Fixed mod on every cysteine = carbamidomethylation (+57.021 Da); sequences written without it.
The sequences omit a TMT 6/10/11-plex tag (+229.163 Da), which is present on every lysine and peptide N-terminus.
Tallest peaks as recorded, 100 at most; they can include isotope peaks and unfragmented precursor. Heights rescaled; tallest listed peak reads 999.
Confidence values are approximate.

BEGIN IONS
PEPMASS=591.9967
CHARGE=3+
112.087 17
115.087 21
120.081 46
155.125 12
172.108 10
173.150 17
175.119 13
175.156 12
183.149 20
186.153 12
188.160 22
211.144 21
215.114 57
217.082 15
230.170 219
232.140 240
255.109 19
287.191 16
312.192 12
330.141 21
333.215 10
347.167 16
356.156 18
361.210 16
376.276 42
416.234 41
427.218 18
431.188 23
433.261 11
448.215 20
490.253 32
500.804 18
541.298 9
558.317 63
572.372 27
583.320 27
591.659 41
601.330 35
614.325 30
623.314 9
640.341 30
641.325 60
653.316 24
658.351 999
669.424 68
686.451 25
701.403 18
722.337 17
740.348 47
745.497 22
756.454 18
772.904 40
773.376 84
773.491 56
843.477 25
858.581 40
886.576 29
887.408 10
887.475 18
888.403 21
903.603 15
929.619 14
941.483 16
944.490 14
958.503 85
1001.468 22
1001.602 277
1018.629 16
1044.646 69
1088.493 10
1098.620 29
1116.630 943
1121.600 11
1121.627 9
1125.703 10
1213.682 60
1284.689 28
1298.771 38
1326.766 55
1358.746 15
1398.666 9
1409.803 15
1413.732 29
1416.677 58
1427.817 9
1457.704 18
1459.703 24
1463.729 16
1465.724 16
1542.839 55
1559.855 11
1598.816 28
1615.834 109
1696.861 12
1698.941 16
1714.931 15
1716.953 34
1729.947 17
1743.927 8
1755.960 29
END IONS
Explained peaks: y6 at 658.351 | b6 at 1116.630 | b5 at 1001.602 | y2 at 232.140 | intact tag at 230.170 | y7 at 773.376 | b7 at 1213.682 | y6-NH3 at 641.325 | y2-NH3 at 215.114 | b3 at 773.491 | b10 at 1542.839 | b8 at 1326.766 | b2 at 416.234 | a4 at 858.581 | a8 at 1298.771 | y6-H2O at 640.341 | b6-H2O at 1098.620 | b4 at 886.576 | PLTDR internal at 583.320 | y4-NH3 at 431.188 | a3 at 745.497 | y8 at 888.403 | y3-NH3 at 330.141 | PL internal at 211.144 | PL-CO internal at 183.149 | y4 at 448.215 | KIDD internal at 701.403 | DPLT internal at 427.218 | imm. R-NH3 at 112.087 | b11 at 1698.941 | b1 at 287.191 | y3 at 347.167 | TD internal at 217.082 | y10 at 1358.746 | b9-H2O at 1409.803 | PLT internal at 312.192 | b9 at 1427.817
Sequences that fit:
- GEKIDDPLTDRG (very strong, 99%)
Modifications: only the fixed ones; Theoretical neutral mass: 1772.9674 Da; Intensity explained: 70%; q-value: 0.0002; Order not fixed by the main ion series: none

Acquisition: Organism of origin: Staphylococcus aureus. Two-dimensional thermal proteome profiling (temperature and ticagrelor concentration) was used to find proteins whose stability or abundance changes when Staphylococcus aureus lysate or live cells are exposed to the antiplatelet drug ticagrelor. This was part of a study of drug combinations in Gram-positive bacteria, where ticagrelor synergised with cationic antibiotics. Sample conditions: tmt mix: ticagrelor doses and temperatures (2D thermal proteome profiling). For digestion, trypsin was used. Instrument for these spectra: Q Exactive.